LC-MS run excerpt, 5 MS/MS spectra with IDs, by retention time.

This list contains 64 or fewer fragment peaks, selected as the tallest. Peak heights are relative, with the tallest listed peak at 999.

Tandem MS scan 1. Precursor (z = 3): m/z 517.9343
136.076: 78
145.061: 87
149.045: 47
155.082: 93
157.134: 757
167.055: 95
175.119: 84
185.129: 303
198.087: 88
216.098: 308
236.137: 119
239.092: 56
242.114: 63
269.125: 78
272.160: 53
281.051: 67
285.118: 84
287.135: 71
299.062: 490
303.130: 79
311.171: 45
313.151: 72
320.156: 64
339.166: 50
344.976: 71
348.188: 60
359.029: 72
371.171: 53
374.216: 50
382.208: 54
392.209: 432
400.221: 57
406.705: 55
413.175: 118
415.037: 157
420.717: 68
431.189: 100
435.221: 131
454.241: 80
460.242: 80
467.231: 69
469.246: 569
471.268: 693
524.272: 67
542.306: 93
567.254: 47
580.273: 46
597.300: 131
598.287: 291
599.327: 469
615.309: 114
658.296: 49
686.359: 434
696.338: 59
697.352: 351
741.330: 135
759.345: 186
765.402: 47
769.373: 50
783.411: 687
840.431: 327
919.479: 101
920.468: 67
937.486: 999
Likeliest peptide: ALSGASQPGPSGAPAQR
Chance of being right: 0.99
Monoisotopic mass: 1550.7801 Da
Intensity explained: 75%
Protein's organism: Homo sapiens
Ions assigned: 145.061 is internal-SG; 155.082 is internal-PG; 157.134 is a2; 175.119 is y1; 185.129 is b2; 198.087 is internal-SQ-18; 216.098 is internal-SQ; 236.137 is y4^2; 242.114 is internal-GPS; 269.125 is internal-ASQ-18; 272.160 is b3; 287.135 is internal-ASQ; 303.130 is internal-SGAS; 311.171 is b4-18; 313.151 is internal-SQP; 339.166 is internal-PGPS; 374.216 is y3; 382.208 is b5-18; 392.209 is y8^2; 400.221 is b5; 420.717 is y9^2; 454.241 is y4-17; 460.242 is y10-18^2; 469.246 is y10^2; 471.268 is y4; 524.272 is y11-18^2; 542.306 is y5; 597.300 is b7-18; 598.287 is b7-17; 599.327 is y6; 615.309 is b7; 686.359 is y7; 765.402 is y8-18; 783.411 is y8; 840.431 is y9; 919.479 is y10-18; 920.468 is y10-17; 937.486 is y10

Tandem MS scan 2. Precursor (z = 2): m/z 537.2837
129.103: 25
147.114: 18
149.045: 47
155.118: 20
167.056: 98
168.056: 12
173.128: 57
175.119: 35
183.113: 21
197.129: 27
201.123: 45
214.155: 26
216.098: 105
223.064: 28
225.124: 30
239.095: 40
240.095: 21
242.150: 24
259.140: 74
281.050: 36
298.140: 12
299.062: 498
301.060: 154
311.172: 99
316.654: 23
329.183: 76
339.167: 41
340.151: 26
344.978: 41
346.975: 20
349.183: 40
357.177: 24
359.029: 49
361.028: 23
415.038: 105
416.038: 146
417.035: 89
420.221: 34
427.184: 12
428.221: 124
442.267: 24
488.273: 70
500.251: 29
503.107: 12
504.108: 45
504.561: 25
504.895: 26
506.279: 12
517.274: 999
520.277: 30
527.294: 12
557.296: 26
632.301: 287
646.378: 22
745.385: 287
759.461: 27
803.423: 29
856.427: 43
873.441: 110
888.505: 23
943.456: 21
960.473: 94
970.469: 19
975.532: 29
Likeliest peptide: LSQLDPASSR
Chance of being right: 0.99
Monoisotopic mass: 1072.5513 Da
Intensity explained: 57%
Protein's organism: Homo sapiens
Ions assigned: 173.128 is a2; 175.119 is y1; 183.113 is b2-18; 201.123 is b2; 214.155 is internal-QL-28; 216.098 is internal-SQ; 242.150 is internal-QL; 259.140 is y5^2; 311.172 is b3-18; 316.654 is y6^2; 329.183 is b3; 349.183 is y3; 357.177 is internal-QLD; 420.221 is y4; 428.221 is y8-18^2; 442.267 is b4; 500.251 is y5-17; 517.274 is y5; 557.296 is b5; 632.301 is y6; 745.385 is y7; 873.441 is y8; 943.456 is y9-17; 960.473 is y9

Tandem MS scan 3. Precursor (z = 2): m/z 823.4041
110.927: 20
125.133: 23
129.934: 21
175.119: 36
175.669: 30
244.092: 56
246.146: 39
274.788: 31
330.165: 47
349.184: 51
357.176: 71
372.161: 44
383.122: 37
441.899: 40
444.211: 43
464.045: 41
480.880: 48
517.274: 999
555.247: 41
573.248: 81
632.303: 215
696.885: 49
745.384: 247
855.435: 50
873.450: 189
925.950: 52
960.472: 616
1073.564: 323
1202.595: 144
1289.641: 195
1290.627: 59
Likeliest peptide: LDQSELSQLDPASSR
Chance of being right: 0.99
Monoisotopic mass: 1644.7955 Da
Intensity explained: 86%
Protein's organism: Homo sapiens
Ions assigned: 175.119 is y1; 244.092 is internal-DQ; 330.165 is internal-SEL; 349.184 is y3; 357.176 is b3; 444.211 is b4; 517.274 is y5; 555.247 is b5-18; 573.248 is b5; 632.303 is y6; 745.384 is y7; 855.435 is y8-18; 873.450 is y8; 960.472 is y9; 1073.564 is y10; 1202.595 is y11; 1289.641 is y12

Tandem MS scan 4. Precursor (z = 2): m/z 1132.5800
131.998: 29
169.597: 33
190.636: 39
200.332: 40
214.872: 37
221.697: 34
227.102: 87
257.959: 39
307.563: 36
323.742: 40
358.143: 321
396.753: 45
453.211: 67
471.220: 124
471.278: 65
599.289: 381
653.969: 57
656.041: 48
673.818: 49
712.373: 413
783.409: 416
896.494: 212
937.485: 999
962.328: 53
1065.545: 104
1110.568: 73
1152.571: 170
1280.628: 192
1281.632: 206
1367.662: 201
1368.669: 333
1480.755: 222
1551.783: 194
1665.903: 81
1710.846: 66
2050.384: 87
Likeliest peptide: [Acetyl]-QGMIQLALSGASQPGPSGAPAQR
Chance of being right: 0.90
Monoisotopic mass: 2263.1379 Da
Intensity explained: 54%
Protein's organism: Homo sapiens
Ions assigned: 783.409 is y8; 937.485 is y10; 1065.545 is y11; 1152.571 is y12; 1280.628 is y14; 1281.632 is y14 iso1; 1367.662 is y15; 1368.669 is y15 iso1; 1480.755 is y16; 1551.783 is y17

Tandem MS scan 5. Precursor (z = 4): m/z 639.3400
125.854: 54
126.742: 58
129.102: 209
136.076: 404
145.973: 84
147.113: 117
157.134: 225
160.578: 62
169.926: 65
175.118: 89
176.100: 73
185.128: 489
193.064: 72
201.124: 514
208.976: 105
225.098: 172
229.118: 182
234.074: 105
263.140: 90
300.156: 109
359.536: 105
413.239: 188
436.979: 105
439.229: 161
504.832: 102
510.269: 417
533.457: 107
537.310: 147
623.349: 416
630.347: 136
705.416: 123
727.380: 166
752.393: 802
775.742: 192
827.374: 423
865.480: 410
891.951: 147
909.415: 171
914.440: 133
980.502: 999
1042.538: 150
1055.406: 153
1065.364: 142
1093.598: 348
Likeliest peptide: REYQDLLNVKMALDIEIATYR
Chance of being right: 0.90
Monoisotopic mass: 2553.3261 Da
Intensity explained: 62%
Protein's organism: Homo sapiens
Ions assigned: 136.076 is immonium Y; 157.134 is internal-AL-28; 175.118 is y1; 185.128 is internal-AL; 201.124 is internal-DL-28; 229.118 is internal-DL; 300.156 is internal-ALD; 413.239 is internal-ALDI; 439.229 is y3; 510.269 is y4; 623.349 is y5; 630.347 is b10^2; 752.393 is y6; 865.480 is y7; 980.502 is y8; 1093.598 is y9

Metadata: Taxonomy: Homo sapiens. The fragments were produced by HCD.